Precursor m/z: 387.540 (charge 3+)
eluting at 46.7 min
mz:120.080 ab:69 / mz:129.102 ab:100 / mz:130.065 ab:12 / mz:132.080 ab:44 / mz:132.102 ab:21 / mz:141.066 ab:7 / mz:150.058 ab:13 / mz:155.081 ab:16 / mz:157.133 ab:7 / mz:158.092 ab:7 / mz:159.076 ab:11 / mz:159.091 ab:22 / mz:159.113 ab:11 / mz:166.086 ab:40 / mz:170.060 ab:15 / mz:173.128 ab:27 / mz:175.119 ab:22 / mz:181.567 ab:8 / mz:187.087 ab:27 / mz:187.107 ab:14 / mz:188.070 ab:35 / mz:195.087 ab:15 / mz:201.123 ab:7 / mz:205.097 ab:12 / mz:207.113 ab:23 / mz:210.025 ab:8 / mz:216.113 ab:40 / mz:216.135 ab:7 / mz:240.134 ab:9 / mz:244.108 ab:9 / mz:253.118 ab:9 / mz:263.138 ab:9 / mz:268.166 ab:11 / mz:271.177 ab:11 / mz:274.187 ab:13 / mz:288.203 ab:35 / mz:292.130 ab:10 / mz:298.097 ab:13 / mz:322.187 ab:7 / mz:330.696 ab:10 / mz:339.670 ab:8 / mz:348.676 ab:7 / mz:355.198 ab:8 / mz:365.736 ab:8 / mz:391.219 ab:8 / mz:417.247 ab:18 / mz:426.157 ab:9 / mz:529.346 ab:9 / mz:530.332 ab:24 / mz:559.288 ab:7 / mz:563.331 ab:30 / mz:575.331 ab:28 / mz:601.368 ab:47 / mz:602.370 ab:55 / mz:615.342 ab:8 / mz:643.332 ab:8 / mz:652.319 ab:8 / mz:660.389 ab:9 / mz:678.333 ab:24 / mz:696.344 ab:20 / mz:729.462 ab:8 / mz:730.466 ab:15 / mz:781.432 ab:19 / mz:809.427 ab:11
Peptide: AHRETTIVSF
Match confidence: fairly confident
Elemental formula: C51H81N15O16 | Monoisotopic mass: 1159.5986 Da | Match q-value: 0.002 | Species: Homo sapiens | Termini: one end was not made by the enzyme | Order not shown by the fragments: A1-T6
Assignments: 120.080 is F immonium | 166.086 is y1+ | 253.118 is y2+ | 339.670 is b6-H2O++ | 348.676 is b6++ | 678.333 is b6-H2O+ | 696.344 is b6+ | 781.432 is a7+ | 809.427 is b7+

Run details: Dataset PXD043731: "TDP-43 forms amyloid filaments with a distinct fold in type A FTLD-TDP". The sample was sourced from Homo sapiens. Sarkosyl-insoluble, pronase-treated TDP-43 filaments dissolved in HFIP, reduced, alkylated, chymotrypsin-digested, STAGE-tip fractionated; nanoLC C18 (HSS T3) on Orbitrap Eclipse, DDA HCD MS2. The digesting enzyme was chymotrypsin. The instrument was Orbitrap Eclipse, and the fragmentation method was HCD.